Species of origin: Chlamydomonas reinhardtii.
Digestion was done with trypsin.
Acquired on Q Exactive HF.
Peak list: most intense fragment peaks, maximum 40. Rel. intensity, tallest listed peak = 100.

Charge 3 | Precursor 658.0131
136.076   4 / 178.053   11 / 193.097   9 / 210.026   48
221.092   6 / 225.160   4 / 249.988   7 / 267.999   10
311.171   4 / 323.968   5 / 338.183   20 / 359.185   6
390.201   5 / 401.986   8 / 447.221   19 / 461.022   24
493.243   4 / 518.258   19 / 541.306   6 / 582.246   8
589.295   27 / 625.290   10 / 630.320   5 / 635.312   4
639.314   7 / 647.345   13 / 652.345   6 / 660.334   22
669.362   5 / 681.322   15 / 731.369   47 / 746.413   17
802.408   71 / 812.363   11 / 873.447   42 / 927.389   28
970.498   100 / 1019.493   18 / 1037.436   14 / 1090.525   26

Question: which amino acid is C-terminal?
K, that is, lysine.

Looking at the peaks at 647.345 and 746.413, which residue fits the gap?
Between the peaks lies a gap of 99.068, matching valine (V), for which the residue mass is 99.068.

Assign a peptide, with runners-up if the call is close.
GYLGKQVQQPAAAAAAGGGEK
Estimated confidence: 0.99
Other contenders: none in contention

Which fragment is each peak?
136.076 immonium Y | 193.097 a(2) | 221.092 b(2) | 311.171 internal-PAAA | 390.201 y(4) | 447.221 y(5) | 518.258 y(6) | 589.295 y(7) | 630.320 b(6)-NH3 | 647.345 b(6) | 652.345 precursor-NH3^3 | 660.334 y(8) | 731.369 y(9) | 746.413 b(7) | 802.408 y(10) | 873.447 y(11) | 970.498 y(12)